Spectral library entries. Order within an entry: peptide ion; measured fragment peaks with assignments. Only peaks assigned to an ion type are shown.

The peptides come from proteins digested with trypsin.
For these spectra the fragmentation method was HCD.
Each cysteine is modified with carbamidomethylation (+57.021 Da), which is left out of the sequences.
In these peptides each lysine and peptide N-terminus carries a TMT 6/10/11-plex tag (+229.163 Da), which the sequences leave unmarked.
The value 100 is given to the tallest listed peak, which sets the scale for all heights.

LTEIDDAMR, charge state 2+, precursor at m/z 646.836
112.0861|9 (imm(R-NH3))
157.1075|3 (y(1)-H2O)
158.0912|18 (y(1)-NH3)
159.0754|2 (int DA-CO)
175.0888|7 (int AM-CO)
175.1176|74 (y(1))
187.0701|3 (int DA)
203.0833|4 (int AM)
203.1014|2 (int TE-CO)
229.1170|2 (int ID)
230.1688|74 (intact tag)
231.0598|4 (int DD)
231.0962|10 (int TE)
289.1312|20 (y(2)-NH3)
302.0964|6 (int DDA)
306.1576|7 (y(2))
315.2573|24 (a(1))
318.1091|1 (int DAM)
326.1685|2 (int TEI-H2O)
343.2521|27 (b(1))
344.1420|4 (int IDD)
344.1790|2 (int TEI)
360.1677|7 (y(3)-NH3)
377.1941|100 (y(3))
415.1794|2 (int IDDA)
416.3045|3 (a(2))
426.2885|2 (b(2)-H2O)
444.2993|15 (b(2))
459.2054|2 (int TEID)
474.2093|2 (y(4)-H2O)
475.1939|7 (y(4)-NH3)
492.2201|57 (y(4))
545.3458|10 (a(3))
555.3298|3 (b(3)-H2O)
573.3403|50 (b(3))
590.2198|5 (y(5)-NH3)
607.2454|7 (y(5))
637.8284|5 (precursor-H2O(2+))
658.4269|4 (a(4))
668.4124|2 (b(4)-H2O)
686.4233|17 (b(4))
720.3286|18 (y(6))
783.4386|2 (b(5)-H2O)
801.4490|39 (b(5))
831.3586|2 (y(7)-H2O)
849.3689|9 (y(7))
898.4626|4 (b(6)-H2O)
916.4750|95 (b(6))
932.4072|2 (y(8)-H2O)
950.4167|35 (y(8))
959.5190|4 (a(7))
969.5048|2 (b(7)-H2O)
987.5114|27 (b(7))
Estimated confidence: very strong